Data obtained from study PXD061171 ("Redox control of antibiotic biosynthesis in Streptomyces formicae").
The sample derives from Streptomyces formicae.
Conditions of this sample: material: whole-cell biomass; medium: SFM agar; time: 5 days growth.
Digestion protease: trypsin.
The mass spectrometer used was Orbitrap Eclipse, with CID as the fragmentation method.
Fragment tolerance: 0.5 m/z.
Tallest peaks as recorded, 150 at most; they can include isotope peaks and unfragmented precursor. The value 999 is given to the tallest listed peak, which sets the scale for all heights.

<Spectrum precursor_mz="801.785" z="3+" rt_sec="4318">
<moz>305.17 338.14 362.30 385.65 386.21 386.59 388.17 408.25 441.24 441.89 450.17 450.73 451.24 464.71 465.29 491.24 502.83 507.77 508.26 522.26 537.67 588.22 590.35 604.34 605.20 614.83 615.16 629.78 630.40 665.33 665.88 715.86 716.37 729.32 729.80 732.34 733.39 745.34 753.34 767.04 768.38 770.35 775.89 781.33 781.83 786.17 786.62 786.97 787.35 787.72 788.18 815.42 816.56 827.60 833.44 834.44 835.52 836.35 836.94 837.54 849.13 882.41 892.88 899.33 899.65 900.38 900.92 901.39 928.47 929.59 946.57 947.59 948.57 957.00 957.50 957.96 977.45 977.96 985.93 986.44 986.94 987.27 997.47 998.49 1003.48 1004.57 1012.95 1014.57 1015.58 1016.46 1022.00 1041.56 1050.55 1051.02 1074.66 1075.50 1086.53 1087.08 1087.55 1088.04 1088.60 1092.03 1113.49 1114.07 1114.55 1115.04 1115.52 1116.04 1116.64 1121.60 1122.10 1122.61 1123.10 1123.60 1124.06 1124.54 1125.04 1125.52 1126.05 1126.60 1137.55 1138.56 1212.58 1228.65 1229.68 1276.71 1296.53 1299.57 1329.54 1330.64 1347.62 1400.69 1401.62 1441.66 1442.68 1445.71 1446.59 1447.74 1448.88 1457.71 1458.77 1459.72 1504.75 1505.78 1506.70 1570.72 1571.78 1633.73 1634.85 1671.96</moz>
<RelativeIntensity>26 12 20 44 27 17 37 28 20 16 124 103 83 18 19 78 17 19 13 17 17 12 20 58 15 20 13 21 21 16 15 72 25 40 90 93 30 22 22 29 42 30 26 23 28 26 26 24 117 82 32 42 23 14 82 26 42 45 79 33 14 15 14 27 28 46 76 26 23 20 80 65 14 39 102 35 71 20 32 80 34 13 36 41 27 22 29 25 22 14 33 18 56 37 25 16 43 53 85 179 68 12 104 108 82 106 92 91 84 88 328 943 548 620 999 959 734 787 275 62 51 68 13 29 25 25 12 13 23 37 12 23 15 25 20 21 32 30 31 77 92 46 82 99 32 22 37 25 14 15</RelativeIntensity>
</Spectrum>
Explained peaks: 770.35 [y3], 450.17 [y4++], 1014.57 [y5], 1228.65 [y7], 1400.69 [y9], 1457.71 [y10], 729.80 [y10++], 786.17 [y11++], 1671.96 [y12], 957.50 [y14++], 362.30 [b1], 491.24 [b2], 604.34 [b3], 732.34 [b4], 833.44 [b5], 946.57 [b6], 1003.48 [b7], 1074.66 [b8], 1276.71 [b10], 1504.75 [b12], 1633.73 [b13], 815.42 [b5-H2O], 605.20 [b3 isotope], 733.39 [b4 isotope], 816.56 [b5-H2O isotope], 834.44 [b5 isotope], 1004.57 [b7 isotope], 1075.50 [b8 isotope], 1229.68 [y7 isotope], 1401.62 [y9 isotope], 1634.85 [b13 isotope]
Rank 1: [TMTpro]-GELQTIGATTLDEYRK[TMTpro]
ID confidence: 90%
Intensity explained: 11% | Cleavages seen: 13 of 15 | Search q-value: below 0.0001 | Observed mass: 2402.333 Da | Order not fixed by the main ion series: Y14-K16